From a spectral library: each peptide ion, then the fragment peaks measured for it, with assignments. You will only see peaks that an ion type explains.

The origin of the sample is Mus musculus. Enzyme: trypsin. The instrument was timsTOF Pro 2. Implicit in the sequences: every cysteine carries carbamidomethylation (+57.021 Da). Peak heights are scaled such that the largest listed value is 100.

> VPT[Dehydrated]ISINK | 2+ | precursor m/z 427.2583
197.130 = 16 b2
244.126 = 22 y2-NH3
261.152 = 16 y2
329.199 = 37 y6^2
357.209 = 20 y3-NH3
443.256 = 14 y4-H2O
444.245 = 61 y4-NH3
461.269 = 100 y4
574.363 = 24 y5
754.445 = 18 y7
Estimated confidence: 90%

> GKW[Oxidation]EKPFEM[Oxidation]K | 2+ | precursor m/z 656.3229
388.194 = 24 b3
517.241 = 23 b4
554.758 = 55 y8-H2O^2
563.758 = 26 y8^2
624.326 = 48 prec-CH4SO^2
667.311 = 100 y5
742.378 = 21 b6
924.455 = 19 y7
1126.522 = 18 y8
Estimated confidence: 85%

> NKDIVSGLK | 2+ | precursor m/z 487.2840
340.161 = 5 b3-H2O
357.214 = 13 y7-H2O^2
358.170 = 13 b3
404.249 = 26 y4
421.754 = 7 y8-NH3^2
430.264 = 9 y8^2
454.231 = 11 b4-NH3
456.280 = 5 int(KDIV)
478.769 = 13 prec-NH3^2
479.274 = 14 prec-NH3^2 13C
503.319 = 41 y5
616.404 = 34 y6
731.426 = 100 y7
859.517 = 6 y8
Estimated confidence: 99%